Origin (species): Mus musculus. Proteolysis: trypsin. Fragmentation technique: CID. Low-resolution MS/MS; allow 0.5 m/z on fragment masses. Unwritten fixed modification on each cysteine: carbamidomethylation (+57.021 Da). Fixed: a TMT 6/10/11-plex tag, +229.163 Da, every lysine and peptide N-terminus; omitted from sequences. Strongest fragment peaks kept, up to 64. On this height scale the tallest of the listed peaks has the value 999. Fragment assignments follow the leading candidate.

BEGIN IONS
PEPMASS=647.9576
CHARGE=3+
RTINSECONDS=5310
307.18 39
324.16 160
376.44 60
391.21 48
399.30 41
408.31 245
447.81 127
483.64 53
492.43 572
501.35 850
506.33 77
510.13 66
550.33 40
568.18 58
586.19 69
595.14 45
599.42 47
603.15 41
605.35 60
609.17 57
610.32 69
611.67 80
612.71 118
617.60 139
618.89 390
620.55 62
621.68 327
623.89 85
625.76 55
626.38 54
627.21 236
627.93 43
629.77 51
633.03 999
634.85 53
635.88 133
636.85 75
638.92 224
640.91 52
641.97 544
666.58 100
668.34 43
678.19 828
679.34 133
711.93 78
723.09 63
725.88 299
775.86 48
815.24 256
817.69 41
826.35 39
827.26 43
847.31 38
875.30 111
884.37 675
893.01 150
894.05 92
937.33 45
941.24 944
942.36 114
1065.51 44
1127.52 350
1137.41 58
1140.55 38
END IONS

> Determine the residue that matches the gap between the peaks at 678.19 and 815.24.
Peak-to-peak difference 137.05; matches histidine (H), residue mass 137.06.

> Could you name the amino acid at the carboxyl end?
Arginine (R)

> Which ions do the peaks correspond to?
{"y3 +TDR": 391.21, "y5 +WT": 678.19, "y6 +H": 815.24, "y6^2+": 408.31, "y7^2+ +W": 501.35, "y9^2+ +CD": 638.92, "b2 +YL": 506.33, "b4 +CC": 826.35, "b5 +D": 941.24, "b6 +W": 1127.52, "b7^2+ +H": 633.03, "b8^2+ +W": 725.88, "b11^2+ +TTD": 884.37, "b7-H2O^2+": 623.89, "b11-H2O^2+": 875.30, "y4 or y7-H2O^2+": 492.43, "precursor-H2O^3+": 641.97, "y5 iso1": 679.34, "b5 iso1": 942.36}

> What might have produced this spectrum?
  YLCCDWHWTTDR, probability 0.99

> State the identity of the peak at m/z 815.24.
The peak at m/z 815.24 comes from y6, that is, the last 6 residues (HWTTDR), charge 1+.